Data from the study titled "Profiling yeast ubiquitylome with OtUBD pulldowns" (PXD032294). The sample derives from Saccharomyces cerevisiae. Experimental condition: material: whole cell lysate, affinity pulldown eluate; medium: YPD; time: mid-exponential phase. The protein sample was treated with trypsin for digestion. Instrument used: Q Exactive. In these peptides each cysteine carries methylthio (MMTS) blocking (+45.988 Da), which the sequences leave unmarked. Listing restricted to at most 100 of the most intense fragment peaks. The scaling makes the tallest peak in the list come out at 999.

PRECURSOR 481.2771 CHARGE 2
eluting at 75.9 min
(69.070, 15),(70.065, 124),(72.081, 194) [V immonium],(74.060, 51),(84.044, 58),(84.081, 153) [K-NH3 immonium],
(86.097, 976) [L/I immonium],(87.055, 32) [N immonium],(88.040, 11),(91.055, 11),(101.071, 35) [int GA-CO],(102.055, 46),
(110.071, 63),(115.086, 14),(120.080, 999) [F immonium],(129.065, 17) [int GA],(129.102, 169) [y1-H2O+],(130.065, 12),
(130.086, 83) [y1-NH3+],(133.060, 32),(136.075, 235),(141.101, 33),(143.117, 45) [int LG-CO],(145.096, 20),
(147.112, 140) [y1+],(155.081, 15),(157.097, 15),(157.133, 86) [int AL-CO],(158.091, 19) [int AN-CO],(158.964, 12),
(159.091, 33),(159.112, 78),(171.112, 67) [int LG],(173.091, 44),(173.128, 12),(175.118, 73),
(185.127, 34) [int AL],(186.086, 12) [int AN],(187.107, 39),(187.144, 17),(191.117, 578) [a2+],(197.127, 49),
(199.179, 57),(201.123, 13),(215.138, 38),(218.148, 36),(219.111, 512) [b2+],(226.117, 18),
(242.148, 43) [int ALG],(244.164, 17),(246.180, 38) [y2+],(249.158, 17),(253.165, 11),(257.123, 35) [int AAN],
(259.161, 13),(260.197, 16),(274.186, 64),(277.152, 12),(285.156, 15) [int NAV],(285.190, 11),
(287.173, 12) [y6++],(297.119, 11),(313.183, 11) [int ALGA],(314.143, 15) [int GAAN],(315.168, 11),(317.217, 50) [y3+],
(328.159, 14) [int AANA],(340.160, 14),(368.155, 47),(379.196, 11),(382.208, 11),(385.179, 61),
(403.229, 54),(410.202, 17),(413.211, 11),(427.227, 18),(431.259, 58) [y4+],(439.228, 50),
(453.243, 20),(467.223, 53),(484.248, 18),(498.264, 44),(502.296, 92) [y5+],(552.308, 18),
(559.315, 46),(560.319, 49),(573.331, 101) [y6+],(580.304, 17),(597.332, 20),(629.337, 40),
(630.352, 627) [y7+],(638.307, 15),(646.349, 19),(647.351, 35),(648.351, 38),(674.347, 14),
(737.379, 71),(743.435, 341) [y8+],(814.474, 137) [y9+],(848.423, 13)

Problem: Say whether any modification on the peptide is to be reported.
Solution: Nope.

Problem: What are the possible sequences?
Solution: FALGAANAVK [0.99]